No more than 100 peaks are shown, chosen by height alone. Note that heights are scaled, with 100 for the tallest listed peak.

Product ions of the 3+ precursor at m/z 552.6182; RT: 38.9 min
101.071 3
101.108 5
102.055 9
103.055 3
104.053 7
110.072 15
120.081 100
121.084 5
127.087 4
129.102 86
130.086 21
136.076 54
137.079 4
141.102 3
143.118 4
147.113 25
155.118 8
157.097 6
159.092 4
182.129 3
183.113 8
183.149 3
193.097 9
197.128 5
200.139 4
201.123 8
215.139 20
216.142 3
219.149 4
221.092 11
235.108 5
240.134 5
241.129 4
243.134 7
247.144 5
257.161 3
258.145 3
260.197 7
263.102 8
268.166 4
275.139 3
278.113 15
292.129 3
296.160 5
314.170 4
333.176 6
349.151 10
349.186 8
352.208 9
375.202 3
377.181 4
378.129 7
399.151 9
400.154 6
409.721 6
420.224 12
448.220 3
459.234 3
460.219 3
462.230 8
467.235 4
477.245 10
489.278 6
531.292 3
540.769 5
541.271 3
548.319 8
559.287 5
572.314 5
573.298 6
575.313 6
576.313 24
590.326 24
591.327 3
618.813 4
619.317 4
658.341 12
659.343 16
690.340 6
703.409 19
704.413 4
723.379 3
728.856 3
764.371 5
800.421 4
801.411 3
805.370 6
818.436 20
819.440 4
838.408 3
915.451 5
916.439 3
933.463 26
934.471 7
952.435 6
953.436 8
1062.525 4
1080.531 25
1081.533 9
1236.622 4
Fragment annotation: 147.113 y(1), 333.176 y(3), 489.278 y(4), 590.326 y(5), 703.409 y(6), 352.208 y(6)^2+, 818.436 y(7), 409.721 y(7)^2+, 933.463 y(8), 467.235 y(8)^2+, 1080.531 y(9), 540.769 y(9)^2+, 1236.622 y(11), 618.813 y(11)^2+, 728.856 y(13)^2+, 764.371 y(14)^2+, 200.139 b(2), 257.161 b(3), 420.224 b(4), 477.245 b(5), 576.313 b(6), 723.379 b(7), 838.408 b(8), 953.436 b(9), 129.102 y(1)-H2O, 130.086 y(1)-NH3, 258.145 y(2)-H2O, 572.314 y(5)-H2O, 573.298 y(5)-NH3, 800.421 y(7)-H2O, 801.411 y(7)-NH3, 915.451 y(8)-H2O, 916.439 y(8)-NH3, 1062.525 y(9)-H2O, 182.129 b(2)-H2O, 183.113 b(2)-NH3, 240.134 b(3)-NH3, 120.081 b(3)-H2O^2+, 459.234 b(5)-H2O, 460.219 b(5)-NH3, 559.287 b(6)-NH3, 101.108 a(1), 548.319 a(6), 157.097 internal GV, 193.097 internal GY-CO, 197.128 internal IT-H2O, 215.139 internal IT, 219.149 internal VF-CO, 221.092 internal GY, 235.108 internal FD-CO, 247.144 internal VF, 263.102 internal FD, 278.113 internal GYG, 292.129 internal AGY, 349.151 internal AGYG, 377.181 internal GYGV, 378.129 internal FDD, 102.055 imm(E), 136.076 imm(Y), 137.079 imm(Y) isotope, 216.142 internal IT isotope, 541.271 y(9)^2+ isotope, 591.327 y(5) isotope, 619.317 y(11)^2+ isotope, 704.413 y(6) isotope, 819.440 y(7) isotope, 934.471 y(8) isotope, 1081.533 y(9) isotope
ID: KAGYGVFDDITRGEK
Assignment confidence: high
Next best: nothing close
Mods: none
Calculated monoisotopic mass: 1654.8315 Da
Precursor error: +0.8 ppm
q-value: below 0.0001
Protein: Alsin (Als2, Q920R0)
Protein's organism: Mus musculus
Precursor neutral mass: 1654.833 Da

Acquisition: Biological source: Mus musculus. The sample: fraction: SAX fraction pH 3. Peptides were generated by digestion with trypsin. Note that fragmentation was by HCD.